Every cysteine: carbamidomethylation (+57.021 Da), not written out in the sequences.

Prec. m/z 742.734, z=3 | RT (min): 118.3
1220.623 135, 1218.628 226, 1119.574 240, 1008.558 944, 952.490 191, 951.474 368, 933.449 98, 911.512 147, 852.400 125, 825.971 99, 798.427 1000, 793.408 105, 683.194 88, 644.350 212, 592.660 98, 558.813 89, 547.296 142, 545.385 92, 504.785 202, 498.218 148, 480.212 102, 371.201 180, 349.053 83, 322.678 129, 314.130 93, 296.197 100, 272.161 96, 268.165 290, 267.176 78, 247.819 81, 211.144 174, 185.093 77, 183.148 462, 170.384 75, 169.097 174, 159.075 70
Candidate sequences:
1. ASPSPTDPVVPAVPIGPPPAGFR (90%)
Calculated mass: 2225.1845 Da
Share of listed intensity explained: 79%
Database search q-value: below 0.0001
Taxon: Homo sapiens
Neutral mass: 2225.180 Da
Peak identities:
mz,ion
547.296,y5
644.350,y6
322.678,y6²⁺
371.201,y7²⁺
798.427,y8
911.512,y9
1008.558,y10
504.785,y10²⁺
159.075,b2
852.400,b9
951.474,b10
1119.574,b12
1218.628,b13
933.449,b10-H2O
169.097,int(PA)
183.148,int(PI-CO)
185.093,int(SP)
211.144,int(PI)
268.165,int(VPA)
296.197,int(PVV)
498.218,int(PSPTD)

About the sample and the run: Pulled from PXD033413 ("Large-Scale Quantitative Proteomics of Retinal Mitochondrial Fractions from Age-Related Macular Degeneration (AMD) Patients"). Sample species: Homo sapiens. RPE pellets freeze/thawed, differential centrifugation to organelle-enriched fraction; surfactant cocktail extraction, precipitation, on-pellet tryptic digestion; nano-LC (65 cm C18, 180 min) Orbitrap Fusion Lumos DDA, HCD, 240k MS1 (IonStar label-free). Sample details: material: retinal pigment epithelium, organelle-enriched fraction; clinical group: no AMD (Minnesota Grading System stage 1). Proteolysis was carried out with trypsin. Measured on Orbitrap Fusion Lumos.